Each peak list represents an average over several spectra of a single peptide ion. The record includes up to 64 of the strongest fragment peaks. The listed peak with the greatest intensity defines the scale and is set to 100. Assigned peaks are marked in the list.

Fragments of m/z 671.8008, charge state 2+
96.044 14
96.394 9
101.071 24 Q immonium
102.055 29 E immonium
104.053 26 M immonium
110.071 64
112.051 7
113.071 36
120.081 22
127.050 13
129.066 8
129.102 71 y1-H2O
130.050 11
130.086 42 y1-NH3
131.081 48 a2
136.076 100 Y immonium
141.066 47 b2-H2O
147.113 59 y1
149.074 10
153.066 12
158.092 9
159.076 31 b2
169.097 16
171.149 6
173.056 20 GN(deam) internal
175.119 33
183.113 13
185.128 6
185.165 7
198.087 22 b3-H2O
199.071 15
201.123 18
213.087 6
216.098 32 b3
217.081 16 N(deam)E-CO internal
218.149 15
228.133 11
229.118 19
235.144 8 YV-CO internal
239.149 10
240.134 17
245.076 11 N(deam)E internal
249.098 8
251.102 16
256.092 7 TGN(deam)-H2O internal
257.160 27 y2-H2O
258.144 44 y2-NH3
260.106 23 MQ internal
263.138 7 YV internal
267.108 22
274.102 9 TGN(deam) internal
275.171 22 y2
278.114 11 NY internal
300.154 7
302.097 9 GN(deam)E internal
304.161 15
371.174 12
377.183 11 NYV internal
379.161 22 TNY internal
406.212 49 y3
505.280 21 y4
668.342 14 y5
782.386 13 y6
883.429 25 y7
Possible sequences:
* GTGN(deam)ETNYVMQK (0.99)
Calculated mass: 1341.5871 Da; Explained intensity: 65%; Backbone bonds with an ion: 9 of 11; Source protein: Formate dehydrogenase H (fdhF, P07658); Location: 111-122; Taxon: Escherichia coli; Order not shown by the fragments: G1-T2, N4-E5

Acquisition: The sample was prepared from Escherichia coli. Acquired with HCD fragmentation.